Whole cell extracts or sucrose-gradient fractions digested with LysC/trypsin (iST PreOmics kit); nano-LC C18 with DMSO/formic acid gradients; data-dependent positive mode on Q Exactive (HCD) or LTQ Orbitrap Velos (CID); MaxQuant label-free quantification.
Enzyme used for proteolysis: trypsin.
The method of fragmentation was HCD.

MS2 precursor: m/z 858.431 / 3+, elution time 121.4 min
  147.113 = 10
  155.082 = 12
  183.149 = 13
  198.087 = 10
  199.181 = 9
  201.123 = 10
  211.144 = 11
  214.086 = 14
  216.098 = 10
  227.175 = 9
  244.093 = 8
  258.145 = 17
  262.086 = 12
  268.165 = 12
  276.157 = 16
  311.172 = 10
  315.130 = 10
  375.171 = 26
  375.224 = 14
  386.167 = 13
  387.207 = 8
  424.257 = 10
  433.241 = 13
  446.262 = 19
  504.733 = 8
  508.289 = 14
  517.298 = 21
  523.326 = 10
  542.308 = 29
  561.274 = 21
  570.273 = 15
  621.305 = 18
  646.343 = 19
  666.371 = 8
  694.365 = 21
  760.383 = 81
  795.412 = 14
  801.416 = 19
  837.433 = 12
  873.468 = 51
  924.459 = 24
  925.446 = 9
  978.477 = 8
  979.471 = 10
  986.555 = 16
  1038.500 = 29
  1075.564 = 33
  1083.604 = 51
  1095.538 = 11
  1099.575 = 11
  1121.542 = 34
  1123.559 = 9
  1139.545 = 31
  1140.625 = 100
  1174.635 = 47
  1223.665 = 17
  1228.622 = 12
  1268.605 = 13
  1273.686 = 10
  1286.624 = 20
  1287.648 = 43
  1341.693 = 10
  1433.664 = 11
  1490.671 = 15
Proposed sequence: LSIGHWTENTFM[+15.9949]GPLINEAAVEK - 99%
Mods: oxidation on M12
Chemical formula: C115H177N29O36S
Calculated monoisotopic mass: 2572.2632 Da
Matched intensity: 73%
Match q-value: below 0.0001
Observed mass: 2572.271 Da
Peak identities:
  147.113 = 10 <y1>
  155.082 = 12 <int GP>
  183.149 = 13 <int PL-28>
  198.087 = 10 <int NT-18>
  199.181 = 9 <int LI-28>
  201.123 = 10 <b2>
  211.144 = 11 <int PL>
  214.086 = 14 <?>
  216.098 = 10 <int NT>
  227.175 = 9 <int LI>
  244.093 = 8 <int EN>
  258.145 = 17 <y2-18>
  262.086 = 12 <?>
  268.165 = 12 <int GPL>
  276.157 = 16 <y2>
  311.172 = 10 <?>
  315.130 = 10 <int NEA>
  375.171 = 26 <?>
  375.224 = 14 <y3>
  386.167 = 13 <int NEAA>
  387.207 = 8 <?>
  424.257 = 10 <?>
  433.241 = 13 <?>
  446.262 = 19 <y4>
  504.733 = 8 <?>
  508.289 = 14 <b5>
  517.298 = 21 <y5>
  523.326 = 10 <?>
  542.308 = 29 <y10^2>
  561.274 = 21 <b10-18^2>
  570.273 = 15 <b10^2>
  621.305 = 18 <?>
  646.343 = 19 <y6>
  666.371 = 8 <a6>
  694.365 = 21 <b6>
  760.383 = 81 <y7>
  795.412 = 14 <b7>
  801.416 = 19 <?>
  837.433 = 12 <?>
  873.468 = 51 <y8>
  924.459 = 24 <b8>
  925.446 = 9 <?>
  978.477 = 8 <?>
  979.471 = 10 <?>
  986.555 = 16 <y9>
  1038.500 = 29 <b9>
  1075.564 = 33 <?>
  1083.604 = 51 <y10>
  1095.538 = 11 <?>
  1099.575 = 11 <?>
  1121.542 = 34 <b10-18>
  1123.559 = 9 <?>
  1139.545 = 31 <b10>
  1140.625 = 100 <y11>
  1174.635 = 47 <?>
  1223.665 = 17 <y12-64>
  1228.622 = 12 <?>
  1268.605 = 13 <b11-18>
  1273.686 = 10 <?>
  1286.624 = 20 <b11>
  1287.648 = 43 <y12>
  1341.693 = 10 <?>
  1433.664 = 11 <b12>
  1490.671 = 15 <b13>